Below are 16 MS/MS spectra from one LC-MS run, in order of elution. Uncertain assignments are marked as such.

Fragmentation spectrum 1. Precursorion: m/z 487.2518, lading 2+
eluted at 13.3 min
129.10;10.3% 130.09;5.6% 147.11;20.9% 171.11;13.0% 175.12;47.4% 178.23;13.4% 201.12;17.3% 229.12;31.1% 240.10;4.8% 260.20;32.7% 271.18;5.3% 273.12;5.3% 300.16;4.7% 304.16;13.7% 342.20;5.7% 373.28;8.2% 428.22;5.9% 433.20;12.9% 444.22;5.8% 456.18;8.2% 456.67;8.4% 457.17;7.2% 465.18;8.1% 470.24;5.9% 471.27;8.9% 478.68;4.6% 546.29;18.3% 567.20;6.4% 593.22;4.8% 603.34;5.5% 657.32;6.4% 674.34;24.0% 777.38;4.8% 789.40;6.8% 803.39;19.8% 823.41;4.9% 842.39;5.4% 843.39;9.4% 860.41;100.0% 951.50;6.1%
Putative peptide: IGEQLEER (0.99)
Cleavage: one end was not made by the enzyme
Order taken from the database: none
Peak annotations: b2 (171.11); y1 (175.12); b3 (300.16); y2 (304.16); b4 (428.22); y3 (433.20); y4 (546.29); y5-NH3 (657.32); y5 (674.34); y6 (803.39); y7-H2O (842.39); y7-NH3 (843.39); y7 (860.41)

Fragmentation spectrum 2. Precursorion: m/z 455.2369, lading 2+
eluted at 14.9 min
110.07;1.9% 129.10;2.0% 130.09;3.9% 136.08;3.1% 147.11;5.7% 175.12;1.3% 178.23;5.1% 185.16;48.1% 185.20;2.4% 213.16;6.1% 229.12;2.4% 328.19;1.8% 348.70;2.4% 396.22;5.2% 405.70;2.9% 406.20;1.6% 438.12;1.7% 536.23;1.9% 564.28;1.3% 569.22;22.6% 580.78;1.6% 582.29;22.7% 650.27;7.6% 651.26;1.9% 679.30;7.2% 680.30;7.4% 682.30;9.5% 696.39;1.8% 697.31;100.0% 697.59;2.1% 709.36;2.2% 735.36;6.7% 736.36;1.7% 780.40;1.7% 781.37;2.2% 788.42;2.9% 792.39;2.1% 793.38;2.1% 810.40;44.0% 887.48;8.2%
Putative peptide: VIDADNLK plus a sodium ion in place of a proton (+21.982 Da), site not determined (0.90)
Peak annotations: y1-H2O (129.10); y1-NH3 (130.09); y1 (147.11); a2 (185.16); b2 (213.16); internal-ID (229.12); y7++ (405.70); b5 (536.23); y5-H2O (564.28); y5 (582.29); b6 (650.27); y6-H2O (679.30); y6-NH3 (680.30); y6 (697.31); y7-H2O (792.39); y7-NH3 (793.38); y7 (810.40)

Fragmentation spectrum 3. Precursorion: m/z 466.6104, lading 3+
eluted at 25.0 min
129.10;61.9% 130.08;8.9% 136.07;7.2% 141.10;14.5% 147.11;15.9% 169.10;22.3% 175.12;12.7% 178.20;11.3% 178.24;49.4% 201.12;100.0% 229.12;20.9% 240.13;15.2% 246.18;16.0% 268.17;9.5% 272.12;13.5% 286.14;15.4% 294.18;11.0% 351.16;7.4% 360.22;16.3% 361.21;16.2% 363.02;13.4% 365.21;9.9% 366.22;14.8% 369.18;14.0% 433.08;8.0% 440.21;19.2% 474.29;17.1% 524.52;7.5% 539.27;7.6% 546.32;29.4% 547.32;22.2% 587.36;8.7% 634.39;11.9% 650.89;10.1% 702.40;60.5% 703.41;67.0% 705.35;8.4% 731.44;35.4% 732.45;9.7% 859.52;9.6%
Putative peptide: PAAEAVKPAVVAFK (0.99)
Order taken from the database: A9-V11
Peak annotations: y1-H2O (129.10); y1-NH3 (130.08); a2 (141.10); y1 (147.11); b2 (169.10); b3 (240.13); internal-PAV (268.17); internal-AAE (272.12); y2 (294.18); b4-H2O (351.16); y3 (365.21); y7++ (366.22); b4 (369.18); b5 (440.21); b6 (539.27); y5-NH3 (546.32); y6 (634.39); y13++ (650.89); y7 (731.44); y8 (859.52)

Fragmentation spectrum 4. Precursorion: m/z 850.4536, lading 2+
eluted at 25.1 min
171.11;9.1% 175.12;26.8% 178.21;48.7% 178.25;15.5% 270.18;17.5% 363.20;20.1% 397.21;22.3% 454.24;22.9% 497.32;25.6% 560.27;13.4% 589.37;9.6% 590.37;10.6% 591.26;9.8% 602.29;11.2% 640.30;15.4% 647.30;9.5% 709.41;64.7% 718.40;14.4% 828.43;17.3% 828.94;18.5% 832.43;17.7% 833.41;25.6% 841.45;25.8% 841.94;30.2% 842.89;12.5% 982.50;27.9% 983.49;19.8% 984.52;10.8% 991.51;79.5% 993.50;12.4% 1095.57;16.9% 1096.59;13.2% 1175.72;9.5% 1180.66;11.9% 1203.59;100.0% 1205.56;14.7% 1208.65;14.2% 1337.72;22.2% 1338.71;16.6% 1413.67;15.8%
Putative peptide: unknown

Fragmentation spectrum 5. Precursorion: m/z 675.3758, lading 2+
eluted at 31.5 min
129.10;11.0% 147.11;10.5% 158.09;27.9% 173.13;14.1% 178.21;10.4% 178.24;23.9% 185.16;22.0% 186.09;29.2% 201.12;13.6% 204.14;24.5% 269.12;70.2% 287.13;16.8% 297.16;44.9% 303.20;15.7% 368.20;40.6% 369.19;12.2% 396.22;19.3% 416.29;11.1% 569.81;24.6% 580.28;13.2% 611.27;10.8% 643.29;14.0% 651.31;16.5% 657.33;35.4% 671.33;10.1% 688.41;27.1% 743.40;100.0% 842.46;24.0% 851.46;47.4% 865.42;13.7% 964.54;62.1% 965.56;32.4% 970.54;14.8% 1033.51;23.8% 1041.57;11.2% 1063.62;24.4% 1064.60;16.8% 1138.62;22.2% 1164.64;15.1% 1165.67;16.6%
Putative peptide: NATVLYNGTLVGK (0.99)
Cleavage: one end was not made by the enzyme
Order taken from the database: N1-A2, N7-T9
Peak annotations: y1-H2O (129.10); y1 (147.11); a2 (158.09); internal-TV-CO (173.13); b2 (186.09); internal-TV (201.12); y2 (204.14); b3-H2O (269.12); b3 (287.13); y3 (303.20); b4-H2O (368.20); y4 (416.29); y7 (688.41); y8 (851.46); y9 (964.54); y10 (1063.62); y11 (1164.64)

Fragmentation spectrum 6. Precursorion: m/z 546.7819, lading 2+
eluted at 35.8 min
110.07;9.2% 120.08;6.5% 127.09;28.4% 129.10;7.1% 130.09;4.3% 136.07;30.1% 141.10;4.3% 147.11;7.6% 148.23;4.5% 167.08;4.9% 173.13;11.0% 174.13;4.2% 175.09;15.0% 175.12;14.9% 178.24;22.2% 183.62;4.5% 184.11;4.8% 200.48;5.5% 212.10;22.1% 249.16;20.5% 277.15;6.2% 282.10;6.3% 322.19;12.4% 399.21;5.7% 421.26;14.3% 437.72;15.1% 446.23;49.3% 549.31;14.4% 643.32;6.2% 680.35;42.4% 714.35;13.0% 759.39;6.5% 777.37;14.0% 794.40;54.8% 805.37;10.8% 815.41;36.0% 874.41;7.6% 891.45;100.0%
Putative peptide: YLTASAYFR at M+1 (0.99)
Order taken from the database: Y1-L2, S5-Y7
Peak annotations: immonium F (120.08); immonium Y (136.07); y1 (175.12); a2 (249.16); b2 (277.15); y2 (322.19); y7-H2O++ (399.21); y5 (643.32); y6 (714.35); y7 (815.41)

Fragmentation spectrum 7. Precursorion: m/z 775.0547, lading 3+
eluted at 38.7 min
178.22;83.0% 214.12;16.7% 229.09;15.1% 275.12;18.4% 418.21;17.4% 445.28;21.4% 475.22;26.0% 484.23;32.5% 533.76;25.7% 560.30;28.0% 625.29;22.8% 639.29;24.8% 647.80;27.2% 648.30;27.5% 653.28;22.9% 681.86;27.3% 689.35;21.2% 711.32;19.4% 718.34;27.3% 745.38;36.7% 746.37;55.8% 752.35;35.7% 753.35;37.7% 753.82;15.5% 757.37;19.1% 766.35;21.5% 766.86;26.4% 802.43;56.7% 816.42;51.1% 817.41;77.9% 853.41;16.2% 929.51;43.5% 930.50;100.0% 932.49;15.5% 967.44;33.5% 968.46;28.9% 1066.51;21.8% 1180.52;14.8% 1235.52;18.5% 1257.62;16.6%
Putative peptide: HHNTYVTNVNNVLAGEN(deam)GGALK (0.98)
Order taken from the database: N3-Y5, G19-K22
Peak annotations: internal-NV (214.12); b2 (275.12); b7-H2O++ (418.21); y5 (445.28); b8-H2O++ (475.22); b8++ (484.23); b9++ (533.76); y6 (560.30); a5 (625.29); b11-NH3++ (639.29); b11++ (647.80); b11++ isotope (648.30); b5 (653.28); y7 (689.35); b13-NH3++ (745.38); y8 (746.37); b6 (752.35); y9 (817.41); b7 (853.41); y10 (930.50); b8 (967.44); b18++ (968.46); b9 (1066.51)

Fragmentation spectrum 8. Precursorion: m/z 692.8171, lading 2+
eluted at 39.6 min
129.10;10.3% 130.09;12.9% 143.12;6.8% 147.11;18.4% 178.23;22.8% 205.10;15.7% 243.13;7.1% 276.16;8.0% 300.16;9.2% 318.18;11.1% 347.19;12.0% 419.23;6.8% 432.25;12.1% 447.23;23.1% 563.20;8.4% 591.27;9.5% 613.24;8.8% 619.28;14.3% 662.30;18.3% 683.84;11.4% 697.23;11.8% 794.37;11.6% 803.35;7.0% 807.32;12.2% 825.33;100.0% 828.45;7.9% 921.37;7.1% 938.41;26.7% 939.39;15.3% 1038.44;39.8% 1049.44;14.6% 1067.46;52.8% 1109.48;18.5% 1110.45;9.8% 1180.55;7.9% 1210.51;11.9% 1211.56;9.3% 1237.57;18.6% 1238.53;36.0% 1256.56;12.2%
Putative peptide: FGIEIPDEDAEK with a sodium ion in place of a proton (+21.982 Da); the site is not settled (0.90)
Peak annotations: y1-H2O (129.10); y1-NH3 (130.09); y1 (147.11); b2 (205.10); internal-IE (243.13); y2 (276.16); internal-GIE (300.16); b3 (318.18); y3 (347.19); a4 (419.23); b4 (447.23); y5 (591.27); y11++ (619.28); b7 (794.37); y7-H2O (807.32); y7 (825.33); y8-NH3 (921.37); y8 (938.41); b9 (1038.44); y9-H2O (1049.44); y9 (1067.46); b10 (1109.48); y10 (1180.55); y11 (1237.57); b11 (1238.53)

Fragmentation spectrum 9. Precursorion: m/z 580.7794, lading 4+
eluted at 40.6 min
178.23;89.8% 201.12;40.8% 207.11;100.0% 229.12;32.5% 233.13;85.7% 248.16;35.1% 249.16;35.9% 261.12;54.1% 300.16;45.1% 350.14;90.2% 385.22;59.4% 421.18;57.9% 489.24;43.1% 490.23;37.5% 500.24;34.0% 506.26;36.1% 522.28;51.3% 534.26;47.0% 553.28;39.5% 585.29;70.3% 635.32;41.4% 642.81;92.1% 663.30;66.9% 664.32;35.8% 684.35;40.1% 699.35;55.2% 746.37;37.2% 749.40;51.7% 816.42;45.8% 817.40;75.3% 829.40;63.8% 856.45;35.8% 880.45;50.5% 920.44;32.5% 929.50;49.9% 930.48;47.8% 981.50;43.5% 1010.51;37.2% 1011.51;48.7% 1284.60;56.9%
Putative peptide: AYDALEPYIDSTTMNIHHTK (0.99)
Cleavage: one end was not made by the enzyme
Order taken from the database: A1-D3, P7-Y8, S11-T12, N15-I16, T19-K20
Peak annotations: internal-ID-CO (201.12); a2 (207.11); internal-ID (229.12); internal-PY-CO (233.13); y2 (248.16); internal-PY (261.12); internal-DAL (300.16); b3 (350.14); y3 (385.22); b4 (421.18); internal-PYID (489.24); a5 (506.26); y4 (522.28); b5 (534.26); y14+++ (553.28); y10++ (585.29); y11++ (642.81); b6 (663.30); y12++ (699.35); y6 (749.40); y14++ (829.40); y7 (880.45); y8 (981.50); y11 (1284.60)

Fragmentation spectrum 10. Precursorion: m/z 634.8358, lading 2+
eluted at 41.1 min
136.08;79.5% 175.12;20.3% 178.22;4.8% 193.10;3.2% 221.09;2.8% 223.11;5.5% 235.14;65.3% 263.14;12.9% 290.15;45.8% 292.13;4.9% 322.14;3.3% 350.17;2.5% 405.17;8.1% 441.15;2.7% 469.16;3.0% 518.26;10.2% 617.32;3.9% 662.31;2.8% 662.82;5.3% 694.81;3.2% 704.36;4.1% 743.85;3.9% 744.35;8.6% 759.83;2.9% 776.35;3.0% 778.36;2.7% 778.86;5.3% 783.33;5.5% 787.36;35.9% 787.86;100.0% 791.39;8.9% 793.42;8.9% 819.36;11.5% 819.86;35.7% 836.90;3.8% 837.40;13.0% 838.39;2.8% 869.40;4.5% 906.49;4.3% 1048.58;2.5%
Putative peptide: unknown

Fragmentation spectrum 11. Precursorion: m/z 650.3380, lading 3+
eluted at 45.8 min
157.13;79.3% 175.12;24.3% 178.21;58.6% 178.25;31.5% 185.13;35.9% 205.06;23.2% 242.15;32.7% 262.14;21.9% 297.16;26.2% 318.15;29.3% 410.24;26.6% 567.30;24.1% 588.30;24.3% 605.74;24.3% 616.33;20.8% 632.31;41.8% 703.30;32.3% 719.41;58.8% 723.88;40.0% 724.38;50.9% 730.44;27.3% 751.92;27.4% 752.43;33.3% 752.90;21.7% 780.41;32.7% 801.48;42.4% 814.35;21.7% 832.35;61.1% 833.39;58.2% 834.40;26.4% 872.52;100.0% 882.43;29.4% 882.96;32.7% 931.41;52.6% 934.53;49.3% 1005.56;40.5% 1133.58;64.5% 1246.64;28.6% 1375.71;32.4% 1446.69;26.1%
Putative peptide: ALGM(ox)LAELGDEISIKEDK at M+1 (0.99)
Order taken from the database: A1-L2, G9-I12, S13-E16, D17-K18
Peak annotations: a2 (157.13); b2 (185.13); b3 (242.15); y2 (262.14); internal-LGM(ox) (318.15); y6 (719.41); y13++ (723.88); y13++ isotope (724.38); y14++ (780.41); y16++ (882.43); y10 (1133.58); y11 (1246.64); y12 (1375.71)

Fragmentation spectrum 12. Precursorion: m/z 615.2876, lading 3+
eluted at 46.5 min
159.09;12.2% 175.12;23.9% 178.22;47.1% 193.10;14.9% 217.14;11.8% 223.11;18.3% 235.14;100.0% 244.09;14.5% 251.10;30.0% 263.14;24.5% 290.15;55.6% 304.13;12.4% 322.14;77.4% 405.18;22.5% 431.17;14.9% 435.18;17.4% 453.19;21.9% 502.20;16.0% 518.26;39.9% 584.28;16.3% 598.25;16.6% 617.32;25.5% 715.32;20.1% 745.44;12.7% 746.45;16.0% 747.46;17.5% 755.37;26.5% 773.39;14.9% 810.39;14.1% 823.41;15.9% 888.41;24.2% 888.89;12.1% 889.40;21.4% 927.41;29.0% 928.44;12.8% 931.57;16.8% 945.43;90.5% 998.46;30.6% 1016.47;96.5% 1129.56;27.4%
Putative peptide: YVSYAMIAGDSS(-h2o)VLDDR (0.45); alternatively YVSYAMIAGDS(-h2o)SVLDDR (0.45); alternatively something else (0.10)
Localization is not certain.
Peak annotations for the first candidate: y1 (175.12); internal-SY-CO (223.11); a2 (235.14); internal-AGD (244.09); internal-SY (251.10); b2 (263.14); y2 (290.15); internal-SYA-H2O (304.13); internal-SYA (322.14); y3 (405.18); internal-SYAM (453.19); y4 (518.26); b5 (584.28); y5 (617.32); b6 (715.32); y7-H2O (755.37); y7 (773.39); b7-H2O (810.39); y8 (888.41); y9-H2O (927.41); y9 (945.43); y10-H2O (998.46); y10 (1016.47); y11 (1129.56)

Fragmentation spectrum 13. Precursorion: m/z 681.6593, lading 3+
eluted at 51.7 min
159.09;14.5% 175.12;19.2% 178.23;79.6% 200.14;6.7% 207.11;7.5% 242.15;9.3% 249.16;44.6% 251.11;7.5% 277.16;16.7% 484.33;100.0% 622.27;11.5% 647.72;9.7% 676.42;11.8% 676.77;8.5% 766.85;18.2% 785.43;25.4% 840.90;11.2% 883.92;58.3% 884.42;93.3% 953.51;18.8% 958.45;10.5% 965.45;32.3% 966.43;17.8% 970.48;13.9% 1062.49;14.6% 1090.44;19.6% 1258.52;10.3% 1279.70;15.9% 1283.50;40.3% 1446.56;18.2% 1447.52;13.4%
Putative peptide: IYSFNEANEPAWDPVLR + a sodium ion in place of a proton (+21.982 Da) (site open) (0.40); alternatively something else (0.60)
Peak annotations: immonium W (159.09); y1 (175.12); a2 (249.16); b2 (277.16); y4 (484.33); y13++ (766.85); y6 (785.43); y15++ (883.92); y15++ isotope (884.42); y8 (953.51); y16++ (965.45); b9 (1090.44); b11 (1258.52)

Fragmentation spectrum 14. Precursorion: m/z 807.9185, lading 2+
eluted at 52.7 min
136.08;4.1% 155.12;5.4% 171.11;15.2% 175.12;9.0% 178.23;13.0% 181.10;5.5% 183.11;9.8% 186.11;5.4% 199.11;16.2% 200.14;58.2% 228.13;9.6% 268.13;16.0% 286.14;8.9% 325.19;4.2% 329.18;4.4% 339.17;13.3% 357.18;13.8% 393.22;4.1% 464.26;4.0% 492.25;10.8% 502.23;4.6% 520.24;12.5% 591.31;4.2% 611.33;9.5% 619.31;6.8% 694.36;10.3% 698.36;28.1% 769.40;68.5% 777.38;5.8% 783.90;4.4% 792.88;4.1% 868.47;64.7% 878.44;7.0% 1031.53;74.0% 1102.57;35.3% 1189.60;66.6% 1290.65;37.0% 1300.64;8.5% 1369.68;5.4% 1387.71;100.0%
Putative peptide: NLPTSAYVASFAFAR (0.99)
Cleavage: one end was not made by the enzyme
Order taken from the database: N1-L2
Peak annotations: immonium Y (136.08); internal-VA (171.11); y1 (175.12); internal-PT-H2O (181.10); internal-PT (199.11); a2 (200.14); b2 (228.13); internal-PTS-H2O (268.13); internal-PTS (286.14); b3 (325.19); internal-PTSA (357.18); y3 (393.22); y4 (464.26); internal-PTSAY (520.24); y5 (611.33); internal-PTSAYV (619.31); y13++ (694.36); y6 (698.36); y7 (769.40); y8 (868.47); y9 (1031.53); y10 (1102.57); y11 (1189.60); y12 (1290.65); b13 (1369.68); y13 (1387.71)

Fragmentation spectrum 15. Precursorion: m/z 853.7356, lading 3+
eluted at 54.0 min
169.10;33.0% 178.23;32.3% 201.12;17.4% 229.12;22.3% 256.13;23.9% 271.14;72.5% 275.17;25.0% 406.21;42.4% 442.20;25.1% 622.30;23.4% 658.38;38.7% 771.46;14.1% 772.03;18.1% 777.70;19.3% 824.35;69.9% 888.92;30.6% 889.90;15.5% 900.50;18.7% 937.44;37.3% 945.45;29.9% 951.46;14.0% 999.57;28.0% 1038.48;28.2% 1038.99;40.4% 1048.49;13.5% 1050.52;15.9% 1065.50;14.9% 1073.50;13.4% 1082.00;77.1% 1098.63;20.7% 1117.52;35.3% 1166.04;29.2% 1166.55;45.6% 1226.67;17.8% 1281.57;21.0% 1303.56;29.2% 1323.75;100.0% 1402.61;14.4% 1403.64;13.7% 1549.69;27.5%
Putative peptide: IDPASGEIAGVFVSEQLSDTDMGAK + a sodium ion in place of a proton (+21.982 Da) (site open) (0.90)
Peak annotations: internal-PA (169.10); a2 (201.12); b2 (229.12); internal-PAS (256.13); y3 (275.17); y4 (406.21); internal-PASGE (442.20); y6 (622.30); y23+++ (777.70); y8 (824.35); y17++ (888.92); y9 (937.44); y18++ (945.45); y20++ (1038.48); y20++ isotope (1038.99); y10 (1065.50); y21-NH3++ (1073.50); y21++ (1082.00); y22++ (1117.52); y23++ (1166.04); y23++ isotope (1166.55); y12 (1303.56); y13 (1402.61); y14 (1549.69)

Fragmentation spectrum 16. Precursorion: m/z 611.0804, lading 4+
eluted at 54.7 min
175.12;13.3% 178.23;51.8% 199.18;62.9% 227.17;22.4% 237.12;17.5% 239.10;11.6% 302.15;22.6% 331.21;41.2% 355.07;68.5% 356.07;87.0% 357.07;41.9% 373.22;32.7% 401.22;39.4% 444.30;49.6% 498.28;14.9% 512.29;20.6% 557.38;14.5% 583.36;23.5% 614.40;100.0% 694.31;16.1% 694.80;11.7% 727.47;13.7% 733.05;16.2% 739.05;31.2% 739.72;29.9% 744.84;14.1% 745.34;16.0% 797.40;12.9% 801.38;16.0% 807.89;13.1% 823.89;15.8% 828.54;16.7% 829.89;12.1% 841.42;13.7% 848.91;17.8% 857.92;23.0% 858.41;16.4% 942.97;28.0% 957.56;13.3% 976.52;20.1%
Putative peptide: LITYGVLAGDKDSIETIGIIGVR, carrying a calcium ion in place of two protons (+37.947 Da) at an undetermined site (0.40); alternatively something else (0.60)
Peak annotations: y1 (175.12); a2 (199.18); b2 (227.17); y3 (331.21); y4 (444.30); y5 (557.38); y6 (614.40); y7 (727.47); y21+++ (739.05); y15-NH3++ (797.40); y8 (828.54); y16++ (841.42); b16-H2O++ (848.91); b16++ (857.92); b18++ (942.97); y9 (957.56)

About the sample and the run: Sample species: Pyropia haitanensis. The study asks how the intertidal red alga Neoporphyra haitanensis responds at the protein level to desiccation and rehydration cycling. Thalli were air-dried to set relative water contents and then rehydrated. These runs compare fully hydrated thalli with thalli dried to 5% relative water content, using label-free proteomics. Conditions of this sample: material: thalli; treatment: desiccation to 5% relative water content. Proteins were subjected to digestion with trypsin. How were the spectra acquired? On Orbitrap Fusion Lumos, using HCD.